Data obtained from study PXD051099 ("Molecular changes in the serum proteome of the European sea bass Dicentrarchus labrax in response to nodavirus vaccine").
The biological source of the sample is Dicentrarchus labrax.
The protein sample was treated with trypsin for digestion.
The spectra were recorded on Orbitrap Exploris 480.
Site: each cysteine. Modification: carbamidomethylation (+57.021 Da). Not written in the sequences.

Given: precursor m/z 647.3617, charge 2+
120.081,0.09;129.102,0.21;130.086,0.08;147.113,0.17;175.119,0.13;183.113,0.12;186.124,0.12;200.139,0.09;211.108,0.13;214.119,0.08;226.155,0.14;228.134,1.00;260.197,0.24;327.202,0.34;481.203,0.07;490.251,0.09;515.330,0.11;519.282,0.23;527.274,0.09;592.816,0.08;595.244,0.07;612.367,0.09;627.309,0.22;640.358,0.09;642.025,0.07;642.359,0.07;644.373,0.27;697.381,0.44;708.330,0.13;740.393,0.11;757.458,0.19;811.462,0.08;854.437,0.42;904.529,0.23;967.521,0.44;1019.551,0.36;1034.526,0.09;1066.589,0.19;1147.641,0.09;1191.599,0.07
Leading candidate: LNVINLHDDLK (almost certain, 99%)
Formula: C57H96N16O18; Calculated monoisotopic mass: 1292.7089 Da; Observed mass: 1292.709 Da; Order not fixed by the main ion series: L1-N2
Ions assigned:
- 147.113: y1
- 260.197: y2
- 490.251: y4
- 627.309: y5
- 740.393: y6
- 854.437: y7
- 967.521: y8
- 1066.589: y9
- 228.134: b2
- 327.202: b3
- 1034.526: b9
- 129.102: y1-H2O
- 130.086: y1-NH3
- 211.108: b2-NH3
- 200.139: a2
- 186.124: internal-NV-CO
- 214.119: internal-NV
- 481.203: internal-LHDD